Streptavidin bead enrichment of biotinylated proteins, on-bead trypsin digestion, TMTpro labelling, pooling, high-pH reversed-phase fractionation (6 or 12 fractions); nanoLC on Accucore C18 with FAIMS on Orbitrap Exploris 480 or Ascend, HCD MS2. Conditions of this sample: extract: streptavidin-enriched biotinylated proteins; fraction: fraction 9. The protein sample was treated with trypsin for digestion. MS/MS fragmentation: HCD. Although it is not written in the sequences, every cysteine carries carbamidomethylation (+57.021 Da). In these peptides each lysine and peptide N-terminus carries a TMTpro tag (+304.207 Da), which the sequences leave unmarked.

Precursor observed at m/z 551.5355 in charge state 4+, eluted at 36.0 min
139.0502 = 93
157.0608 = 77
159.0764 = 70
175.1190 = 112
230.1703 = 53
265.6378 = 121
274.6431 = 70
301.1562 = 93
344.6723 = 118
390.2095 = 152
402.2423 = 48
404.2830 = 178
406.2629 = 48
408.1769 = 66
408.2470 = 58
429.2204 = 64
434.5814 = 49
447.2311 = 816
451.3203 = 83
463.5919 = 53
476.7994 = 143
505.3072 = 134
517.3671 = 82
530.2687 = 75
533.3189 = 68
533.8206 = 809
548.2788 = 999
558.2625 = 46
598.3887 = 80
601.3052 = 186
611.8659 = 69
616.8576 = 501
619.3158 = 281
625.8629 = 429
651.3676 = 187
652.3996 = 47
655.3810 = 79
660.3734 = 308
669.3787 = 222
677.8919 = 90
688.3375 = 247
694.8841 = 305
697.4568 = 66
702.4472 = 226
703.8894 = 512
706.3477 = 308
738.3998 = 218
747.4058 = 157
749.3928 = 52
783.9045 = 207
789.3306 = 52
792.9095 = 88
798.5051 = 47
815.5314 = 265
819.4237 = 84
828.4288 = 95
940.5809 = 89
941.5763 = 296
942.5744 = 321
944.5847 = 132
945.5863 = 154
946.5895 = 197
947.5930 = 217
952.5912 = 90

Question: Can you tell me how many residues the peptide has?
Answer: Residue count: 19.

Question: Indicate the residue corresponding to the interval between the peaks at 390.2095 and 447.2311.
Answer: The spacing comes out at 57.0216. That corresponds to glycine (G), residue mass 57.0215.

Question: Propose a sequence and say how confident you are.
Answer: VLGQLHGGPSSCSATGTNR (99%)

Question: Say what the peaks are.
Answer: 175.1190 is y1, 390.2095 is y3, 447.2311 is y4, 548.2788 is y5, 274.6431 is y5++, 619.3158 is y6, 706.3477 is y7, 404.2830 is b1, 517.3671 is b2, 702.4472 is b4, 815.5314 is b5, 952.5912 is b6, 476.7994 is b6++, 505.3072 is b7++, 533.8206 is b8++, 625.8629 is b10++, 669.3787 is b11++, 749.3928 is b12++, 792.9095 is b13++, 828.4288 is b14++, 429.2204 is y4-H2O, 530.2687 is y5-H2O, 265.6378 is y5-H2O++, 601.3052 is y6-H2O, 301.1562 is y6-H2O++, 688.3375 is y7-H2O, 344.6723 is y7-H2O++, 798.5051 is b5-NH3, 616.8576 is b10-H2O++, 660.3734 is b11-H2O++, 783.9045 is b13-H2O++, 819.4237 is b14-H2O++, 159.0764 is internal-SA